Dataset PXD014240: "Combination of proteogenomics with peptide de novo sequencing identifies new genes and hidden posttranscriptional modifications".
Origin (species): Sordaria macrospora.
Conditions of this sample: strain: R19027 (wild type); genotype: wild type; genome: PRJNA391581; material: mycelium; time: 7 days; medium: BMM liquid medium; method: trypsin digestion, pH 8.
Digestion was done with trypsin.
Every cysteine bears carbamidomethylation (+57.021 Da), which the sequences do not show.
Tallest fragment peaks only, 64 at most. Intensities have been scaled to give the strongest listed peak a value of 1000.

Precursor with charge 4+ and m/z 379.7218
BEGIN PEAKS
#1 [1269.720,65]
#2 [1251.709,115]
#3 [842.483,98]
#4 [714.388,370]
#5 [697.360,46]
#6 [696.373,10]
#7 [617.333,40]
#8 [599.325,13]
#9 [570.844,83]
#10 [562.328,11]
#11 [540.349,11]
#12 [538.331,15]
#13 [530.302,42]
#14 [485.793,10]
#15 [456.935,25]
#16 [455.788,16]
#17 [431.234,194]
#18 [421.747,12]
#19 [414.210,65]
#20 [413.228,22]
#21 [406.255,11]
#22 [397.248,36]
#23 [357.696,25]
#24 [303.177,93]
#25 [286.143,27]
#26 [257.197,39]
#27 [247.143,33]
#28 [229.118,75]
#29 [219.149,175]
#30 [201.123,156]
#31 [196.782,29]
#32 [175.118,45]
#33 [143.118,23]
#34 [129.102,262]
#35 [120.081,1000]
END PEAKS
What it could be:
  FVEGLKKPSVQQR, probability 0.99
Modifications: none
Molecular formula: C68H114N20O19
Calculated monoisotopic mass: 1514.8569 Da
Bonds covered: 11 of 12
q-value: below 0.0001
Species: Sordaria macrospora
Precursor neutral mass: 1514.858 Da
Matched peaks: imm. F (120.081), y6 (714.388), y3 (431.234), a2 (219.149), int. VE-CO (201.123), y11-H2O (1251.709), y7 (842.483), y2 (303.177), y10++ (570.844), int. VE (229.118), y11 (1269.720), y3-NH3 (414.210), y6-NH3 (697.360), y1 (175.118), y4 (530.302), y5 (617.333), int. KK (257.197), b2 (247.143), y12+++ (456.935), y6++ (357.696), y7-NH3++ (413.228), y5-H2O (599.325), y7++ (421.747), y10-NH3++ (562.328), y6-H2O (696.373), y8++ (485.793)